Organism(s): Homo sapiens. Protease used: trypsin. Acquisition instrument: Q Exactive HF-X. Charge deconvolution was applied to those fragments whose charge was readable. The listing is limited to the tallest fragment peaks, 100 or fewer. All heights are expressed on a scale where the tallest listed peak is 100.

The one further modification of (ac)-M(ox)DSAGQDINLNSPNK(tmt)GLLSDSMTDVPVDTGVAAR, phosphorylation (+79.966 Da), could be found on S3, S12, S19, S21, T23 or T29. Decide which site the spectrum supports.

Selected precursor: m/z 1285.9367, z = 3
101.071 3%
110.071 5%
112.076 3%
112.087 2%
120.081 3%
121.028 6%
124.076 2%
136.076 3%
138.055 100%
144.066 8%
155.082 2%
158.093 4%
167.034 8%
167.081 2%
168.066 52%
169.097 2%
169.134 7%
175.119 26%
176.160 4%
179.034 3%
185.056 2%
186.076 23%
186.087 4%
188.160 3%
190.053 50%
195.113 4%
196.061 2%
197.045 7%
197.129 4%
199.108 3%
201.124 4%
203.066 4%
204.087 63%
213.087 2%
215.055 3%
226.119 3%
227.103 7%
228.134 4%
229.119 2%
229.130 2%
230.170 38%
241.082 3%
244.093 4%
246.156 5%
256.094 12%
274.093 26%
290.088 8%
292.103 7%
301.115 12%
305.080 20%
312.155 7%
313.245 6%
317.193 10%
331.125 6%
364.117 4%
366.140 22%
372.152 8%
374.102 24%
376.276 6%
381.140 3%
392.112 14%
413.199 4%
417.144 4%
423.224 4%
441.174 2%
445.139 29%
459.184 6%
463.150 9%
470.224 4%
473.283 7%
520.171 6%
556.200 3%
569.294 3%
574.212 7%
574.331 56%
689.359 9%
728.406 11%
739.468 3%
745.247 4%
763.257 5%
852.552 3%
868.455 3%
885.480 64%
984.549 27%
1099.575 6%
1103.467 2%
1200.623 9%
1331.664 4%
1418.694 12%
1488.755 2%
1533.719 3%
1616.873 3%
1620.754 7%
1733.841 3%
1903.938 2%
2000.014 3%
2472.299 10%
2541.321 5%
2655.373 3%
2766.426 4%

Position of the modification: S12. Written out: (ac)-M(ox)DSAGQDINLNS(ph)PNK(tmt)GLLSDSMTDVPVDTGVAAR. Fits S12, not S19: y16+ at 1620.754, y17+ at 1733.841 and y22+ at 2472.299. A modification at S12 accounts for b3+ at 392.112, b4+ at 463.150 and b5+ at 520.171, whereas one at S3 does not. Localization to S12 is in line with y14+ at 1418.694, y16+ at 1620.754 and y22+ at 2472.299; localization to S21 is not.

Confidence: very high
Annotation: [(175.12, "y1+"), (246.16, "y2+"), (317.19, "y3+"), (473.28, "y5+"), (574.33, "y6+"), (689.36, "y7+"), (885.48, "y9+"), (984.55, "y10+"), (1099.58, "y11+"), (1200.62, "y12+"), (1331.66, "y13+"), (1418.69, "y14+"), (1533.72, "y15+"), (1620.75, "y16+"), (1733.84, "y17+"), (1903.94, "y19+"), (2472.30, "y22+"), (190.05, "b1+"), (305.08, "b2+"), (392.11, "b3+"), (463.15, "b4+"), (520.17, "b5+"), (763.26, "b7+"), (1103.47, "b10+"), (158.09, "y1-NH3+"), (229.13, "y2-NH3+"), (868.46, "y9-NH3+"), (2541.32, "y23-H3PO4+"), (2655.37, "y24-H3PO4+"), (241.08, "b2-CH4SO+"), (374.10, "b3-H2O+"), (445.14, "b4-H2O+"), (745.25, "b7-H2O+"), (364.12, "a3+"), (169.13, "internal VP-CO"), (185.06, "internal DS-H2O"), (186.09, "internal GQ"), (197.13, "internal VP"), (201.12, "internal LS"), (203.07, "internal DS"), (228.13, "internal IN"), (229.12, "internal DI"), (244.09, "internal QD"), (301.12, "internal GQD"), (312.16, "internal DVP"), (331.13, "internal DSAG"), (372.15, "internal AGQD"), (470.22, "internal PVDTG"), (569.29, "internal PVDTGV"), (739.47, "internal PNK(tmt)GL"), (852.55, "internal PNK(tmt)GLL"), (101.07, "imm Q"), (112.09, "imm R-NH3"), (230.17, "intact tag")]